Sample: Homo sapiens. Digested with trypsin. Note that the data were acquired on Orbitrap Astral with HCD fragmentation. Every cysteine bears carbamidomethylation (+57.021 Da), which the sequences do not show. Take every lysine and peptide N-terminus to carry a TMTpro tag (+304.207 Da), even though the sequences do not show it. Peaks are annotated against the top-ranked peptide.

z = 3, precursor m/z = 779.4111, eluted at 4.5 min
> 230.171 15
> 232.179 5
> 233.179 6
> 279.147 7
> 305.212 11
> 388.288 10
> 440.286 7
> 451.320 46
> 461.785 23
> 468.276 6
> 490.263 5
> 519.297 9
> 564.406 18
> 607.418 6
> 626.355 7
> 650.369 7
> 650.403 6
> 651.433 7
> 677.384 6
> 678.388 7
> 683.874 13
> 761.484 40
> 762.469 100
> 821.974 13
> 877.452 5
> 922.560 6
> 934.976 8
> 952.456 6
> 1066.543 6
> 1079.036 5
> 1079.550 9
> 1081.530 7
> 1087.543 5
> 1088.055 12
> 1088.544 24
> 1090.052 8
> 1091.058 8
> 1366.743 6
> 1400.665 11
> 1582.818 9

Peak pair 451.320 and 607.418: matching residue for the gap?
Observed 156.098, residue mass 156.101, matched to arginine (R).

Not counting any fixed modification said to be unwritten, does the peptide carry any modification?
No, none.

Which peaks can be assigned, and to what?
{"451.320": "y1 +K", "607.418": "y2 +R", "922.560": "y5 +SLD", "461.785": "y5++", "519.297": "y6++ +D", "1366.743": "y9 +ITD", "683.874": "y9++", "1582.818": "y11 +TD", "934.976": "y14++ +SAQ", "468.276": "b1 +Y", "1066.543": "b7-NH3", "440.286": "a1", "305.212": "tag ion"}

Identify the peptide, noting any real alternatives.
YSAQTDITDDSLDRK
Confidence: almost certain

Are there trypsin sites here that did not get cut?
The sequence shows 1: after R14.